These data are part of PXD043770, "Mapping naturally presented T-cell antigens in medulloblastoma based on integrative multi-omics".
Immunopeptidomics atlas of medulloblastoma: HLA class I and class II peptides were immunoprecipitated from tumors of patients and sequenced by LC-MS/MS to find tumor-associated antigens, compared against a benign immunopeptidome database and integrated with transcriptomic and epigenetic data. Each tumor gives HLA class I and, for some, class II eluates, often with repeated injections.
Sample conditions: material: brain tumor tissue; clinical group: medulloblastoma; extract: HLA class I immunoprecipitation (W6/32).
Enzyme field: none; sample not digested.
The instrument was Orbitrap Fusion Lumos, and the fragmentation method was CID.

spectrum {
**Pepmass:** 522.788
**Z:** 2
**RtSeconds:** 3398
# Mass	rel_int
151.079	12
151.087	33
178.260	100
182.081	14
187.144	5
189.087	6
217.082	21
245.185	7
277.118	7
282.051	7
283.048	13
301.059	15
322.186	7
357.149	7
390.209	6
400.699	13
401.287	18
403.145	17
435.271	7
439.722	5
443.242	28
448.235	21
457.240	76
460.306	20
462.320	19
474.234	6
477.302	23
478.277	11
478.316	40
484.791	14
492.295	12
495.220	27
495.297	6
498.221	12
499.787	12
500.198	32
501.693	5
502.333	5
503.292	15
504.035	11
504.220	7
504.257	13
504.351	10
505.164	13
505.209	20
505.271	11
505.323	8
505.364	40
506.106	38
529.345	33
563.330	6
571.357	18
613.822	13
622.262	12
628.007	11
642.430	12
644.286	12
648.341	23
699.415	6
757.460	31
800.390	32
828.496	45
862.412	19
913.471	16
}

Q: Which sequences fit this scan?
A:
#1 SEADIQRLL: near certain, 99%

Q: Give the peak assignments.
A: 245.185: y2, 401.287: y3, 529.345: y4, 642.430: y5, 757.460: y6, 828.496: y7, 217.082: b2, 403.145: b4, 644.286: b6, 800.390: b7, 400.699: b7^2, 913.471: b8, 457.240: b8^2, 498.221: b5-H2O, 448.235: b8-H2O^2, 189.087: a2

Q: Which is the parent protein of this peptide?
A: Neuroendocrine protein 7B2 (SCG5, P05408), residues 36 to 44.

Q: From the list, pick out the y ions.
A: y2, y3, y4, y5, y6 and y7.

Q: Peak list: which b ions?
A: b2, b4, b6, b7 and b8.

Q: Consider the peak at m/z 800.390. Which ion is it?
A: m/z 800.390 represents b7, namely the first 7 residues (SEADIQR), charge 1+.